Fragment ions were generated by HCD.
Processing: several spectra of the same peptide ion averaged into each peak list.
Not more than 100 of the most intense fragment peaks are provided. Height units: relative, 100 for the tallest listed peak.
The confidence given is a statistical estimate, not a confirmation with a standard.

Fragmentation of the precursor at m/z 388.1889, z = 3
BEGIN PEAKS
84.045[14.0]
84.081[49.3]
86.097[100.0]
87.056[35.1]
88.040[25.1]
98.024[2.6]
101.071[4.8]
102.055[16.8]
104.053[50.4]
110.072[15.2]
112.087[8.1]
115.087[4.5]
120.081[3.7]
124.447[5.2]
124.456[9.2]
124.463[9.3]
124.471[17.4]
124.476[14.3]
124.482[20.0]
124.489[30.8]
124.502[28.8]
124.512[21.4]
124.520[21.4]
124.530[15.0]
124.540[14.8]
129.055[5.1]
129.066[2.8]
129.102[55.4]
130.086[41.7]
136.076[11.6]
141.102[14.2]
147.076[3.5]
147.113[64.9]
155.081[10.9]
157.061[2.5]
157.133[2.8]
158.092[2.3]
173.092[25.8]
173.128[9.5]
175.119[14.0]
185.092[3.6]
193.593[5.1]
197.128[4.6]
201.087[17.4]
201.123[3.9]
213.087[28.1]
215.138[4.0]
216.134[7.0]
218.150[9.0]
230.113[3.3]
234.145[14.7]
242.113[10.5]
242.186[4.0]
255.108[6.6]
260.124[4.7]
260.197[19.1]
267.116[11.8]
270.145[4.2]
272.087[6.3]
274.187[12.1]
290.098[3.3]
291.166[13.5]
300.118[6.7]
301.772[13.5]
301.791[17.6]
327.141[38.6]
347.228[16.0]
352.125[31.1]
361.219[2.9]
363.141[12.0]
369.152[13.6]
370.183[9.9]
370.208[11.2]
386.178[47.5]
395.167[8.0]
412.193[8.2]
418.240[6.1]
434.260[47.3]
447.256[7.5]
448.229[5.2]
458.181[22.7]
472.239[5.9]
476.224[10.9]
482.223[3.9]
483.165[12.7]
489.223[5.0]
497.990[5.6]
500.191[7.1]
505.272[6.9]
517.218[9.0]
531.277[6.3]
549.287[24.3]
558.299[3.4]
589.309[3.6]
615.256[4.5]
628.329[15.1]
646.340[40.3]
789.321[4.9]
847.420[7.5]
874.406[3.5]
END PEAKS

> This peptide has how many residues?
10 residues.

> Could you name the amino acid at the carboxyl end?
Residue: lysine (K).

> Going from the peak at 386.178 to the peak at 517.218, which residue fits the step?
The gap comes to 131.040. The residue that fits is methionine (M), residue mass 131.040.

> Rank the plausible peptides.
* NDRMPDSSLK	0.99

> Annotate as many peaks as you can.
147.113 → y1 +K
260.197 → y2 +L
347.228 → y3 +S
434.260 → y4 +S
549.287 → y5 +D
646.340 → y6 +P
386.178 → b3 +NDR
193.593 → b3^2+
517.218 → b4 +M
129.102 → y1-H2O
130.086 → y1-NH3
242.186 → y2-H2O
531.277 → y5-H2O
628.329 → y6-H2O
369.152 → b3-NH3
500.191 → b4-NH3
87.056 → a1
489.223 → a4
272.087 → int DSS-H2O
290.098 → int DSS
300.118 → int PDS
84.081 → imm. K-NH3
86.097 → imm. L/I
88.040 → imm. D
104.053 → imm. M
112.087 → imm. R-NH3

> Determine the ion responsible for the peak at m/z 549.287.
m/z 549.287 = y5; the last 5 residues (DSSLK), charge 1+.